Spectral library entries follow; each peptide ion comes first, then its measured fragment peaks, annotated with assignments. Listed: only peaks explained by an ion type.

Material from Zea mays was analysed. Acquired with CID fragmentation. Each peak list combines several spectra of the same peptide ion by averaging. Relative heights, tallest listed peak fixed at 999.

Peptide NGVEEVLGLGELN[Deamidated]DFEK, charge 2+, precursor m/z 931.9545
(271.1333,183) "b3" | (400.1781,187) "b4" | (423.2182,233) "y3" | (529.2173,429) "b5" | (538.2409,216) "y4" |
(600.2893,398) "a6" | (611.2606,254) "b6-NH3" | (628.2849,999) "b6" | (653.2692,538) "y5" | (713.3713,214) "a7" |
(724.3440,256) "b7-NH3" | (741.3666,749) "b7" | (766.3501,374) "y6" | (781.3684,176) "b8-NH3" | (798.3889,475) "b8" |
(895.3931,255) "y7" | (911.4700,535) "b9" | (922.9395,198) "prec-H2O 2+" | (923.4353,249) "prec-NH3 2+" | (952.4141,985) "y8" |
(1065.4971,264) "y9" | (1097.5350,189) "b11" | (1122.5188,965) "y10" | (1235.6012,396) "y11" | (1334.6711,135) "y12"
P(correct): 0.99